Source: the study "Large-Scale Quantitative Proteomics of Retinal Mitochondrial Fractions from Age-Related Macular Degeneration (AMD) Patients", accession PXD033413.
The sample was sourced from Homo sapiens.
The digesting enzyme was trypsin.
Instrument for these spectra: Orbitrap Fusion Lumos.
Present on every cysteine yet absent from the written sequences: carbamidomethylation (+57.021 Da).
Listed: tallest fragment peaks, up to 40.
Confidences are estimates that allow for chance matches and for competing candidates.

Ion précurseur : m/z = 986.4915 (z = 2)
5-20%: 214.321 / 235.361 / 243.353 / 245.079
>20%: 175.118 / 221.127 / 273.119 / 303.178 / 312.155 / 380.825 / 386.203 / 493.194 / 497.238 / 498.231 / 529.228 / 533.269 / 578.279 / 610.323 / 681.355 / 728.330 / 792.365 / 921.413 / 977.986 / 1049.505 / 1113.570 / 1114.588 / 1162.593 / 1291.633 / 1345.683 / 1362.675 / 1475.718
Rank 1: [-17.0265]-QLSGQLAELKEQMTEQR
P(correct): 0.99
Next best: none in contention
Chemical formula: C82H138N24O30S; Monoisotopic mass: 1970.9731 Da; Precursor mass error: -2.4 ppm; Cleavages seen: 11 of 16; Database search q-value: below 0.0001; Protein: Inositol 1,4,5-trisphosphate-gated calcium channel ITPR2 (ITPR2, Q14571); Protein's organism: Homo sapiens; Observed mass: 1970.968 Da; Order not shown by the fragments: Q1-S3, G4-Q5, Q12-M13, T14-E15
Peak identities:
  175.118 y1
  303.178 y2
  533.269 y4
  792.365 y6
  921.413 y7
  1049.505 y8
  1162.593 y9
  1291.633 y10
  1362.675 y11
  312.155 b3
  497.238 b5
  610.323 b6
  681.355 b7
  977.986 parent-NH3++
  273.119 int(SGQ)
  386.203 int(KEQ)